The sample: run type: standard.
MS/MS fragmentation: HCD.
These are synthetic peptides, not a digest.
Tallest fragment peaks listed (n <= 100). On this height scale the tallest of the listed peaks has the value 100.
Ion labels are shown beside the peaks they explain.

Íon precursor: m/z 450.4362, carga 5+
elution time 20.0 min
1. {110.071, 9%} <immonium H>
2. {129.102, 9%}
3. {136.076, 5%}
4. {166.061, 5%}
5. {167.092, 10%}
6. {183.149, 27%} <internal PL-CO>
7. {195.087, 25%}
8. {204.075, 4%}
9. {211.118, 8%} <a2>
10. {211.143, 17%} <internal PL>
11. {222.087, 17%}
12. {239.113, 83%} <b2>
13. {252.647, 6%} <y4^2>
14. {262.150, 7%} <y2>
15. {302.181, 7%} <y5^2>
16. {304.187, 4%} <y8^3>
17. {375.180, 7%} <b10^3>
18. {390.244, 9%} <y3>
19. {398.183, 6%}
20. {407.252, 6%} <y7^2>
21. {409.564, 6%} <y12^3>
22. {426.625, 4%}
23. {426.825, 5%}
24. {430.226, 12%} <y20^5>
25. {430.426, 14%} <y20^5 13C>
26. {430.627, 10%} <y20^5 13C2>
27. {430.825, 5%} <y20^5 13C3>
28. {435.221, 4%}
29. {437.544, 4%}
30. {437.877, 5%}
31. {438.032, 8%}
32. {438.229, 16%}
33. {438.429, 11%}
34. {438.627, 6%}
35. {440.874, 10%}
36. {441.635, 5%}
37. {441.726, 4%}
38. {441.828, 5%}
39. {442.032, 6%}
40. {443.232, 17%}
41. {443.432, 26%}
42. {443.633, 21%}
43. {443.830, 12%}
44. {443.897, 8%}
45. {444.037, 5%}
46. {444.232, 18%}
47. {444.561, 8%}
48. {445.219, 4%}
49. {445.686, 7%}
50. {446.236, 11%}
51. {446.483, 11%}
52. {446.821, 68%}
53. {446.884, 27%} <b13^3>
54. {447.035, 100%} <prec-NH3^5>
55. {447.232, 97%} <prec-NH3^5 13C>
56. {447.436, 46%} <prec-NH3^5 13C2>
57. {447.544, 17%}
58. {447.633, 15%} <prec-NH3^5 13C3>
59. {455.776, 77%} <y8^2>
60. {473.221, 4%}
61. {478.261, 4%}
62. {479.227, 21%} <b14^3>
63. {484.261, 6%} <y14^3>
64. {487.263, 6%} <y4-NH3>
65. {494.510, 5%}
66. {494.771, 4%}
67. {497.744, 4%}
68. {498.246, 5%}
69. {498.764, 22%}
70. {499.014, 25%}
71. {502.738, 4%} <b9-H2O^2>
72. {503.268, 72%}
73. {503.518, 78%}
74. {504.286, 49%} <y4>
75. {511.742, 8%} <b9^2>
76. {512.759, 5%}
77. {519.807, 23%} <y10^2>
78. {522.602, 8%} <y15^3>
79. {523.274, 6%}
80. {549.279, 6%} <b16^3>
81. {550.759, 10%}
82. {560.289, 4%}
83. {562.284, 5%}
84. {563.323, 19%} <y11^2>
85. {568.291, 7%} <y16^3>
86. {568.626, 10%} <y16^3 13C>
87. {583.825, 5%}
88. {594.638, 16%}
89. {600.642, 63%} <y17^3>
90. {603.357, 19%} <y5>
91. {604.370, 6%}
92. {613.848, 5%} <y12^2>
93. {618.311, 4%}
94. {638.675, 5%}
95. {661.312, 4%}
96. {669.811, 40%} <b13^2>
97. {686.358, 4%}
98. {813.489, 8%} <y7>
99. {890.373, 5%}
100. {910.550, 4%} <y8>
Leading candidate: THPLPHDSHTSGAPPLVNKSR - 99%
Calculated monoisotopic mass: 2247.1509 Da
Explained intensity: 56%
Stretches of unproven order: P3-L4, S8-H9, G12-A13, P15-L16, S20-R21